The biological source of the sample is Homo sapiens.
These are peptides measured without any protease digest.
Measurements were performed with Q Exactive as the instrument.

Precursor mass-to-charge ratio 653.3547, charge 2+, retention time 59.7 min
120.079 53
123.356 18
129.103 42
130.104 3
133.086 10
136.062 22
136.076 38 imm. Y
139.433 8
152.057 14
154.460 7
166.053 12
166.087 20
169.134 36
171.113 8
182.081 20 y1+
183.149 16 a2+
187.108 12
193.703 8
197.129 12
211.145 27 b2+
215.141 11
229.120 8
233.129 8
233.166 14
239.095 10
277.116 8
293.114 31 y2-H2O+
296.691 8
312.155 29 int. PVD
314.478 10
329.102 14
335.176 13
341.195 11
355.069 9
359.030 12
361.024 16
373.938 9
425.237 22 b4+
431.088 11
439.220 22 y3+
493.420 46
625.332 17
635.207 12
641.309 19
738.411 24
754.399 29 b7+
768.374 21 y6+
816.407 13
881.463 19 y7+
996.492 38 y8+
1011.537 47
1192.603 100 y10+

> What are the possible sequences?
IPVDLSELKEY
Confidence: 0.99

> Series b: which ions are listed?
b2, b4 and b7.

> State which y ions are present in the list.
y1, y3, y6, y7, y8 and y10.

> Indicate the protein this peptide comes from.
DNA polymerase alpha subunit B (POLA2, Q14181), residues 284 to 294.

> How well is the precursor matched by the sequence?
Compared with the calculated m/z (653.3505), the error amounts to +6.5 ppm.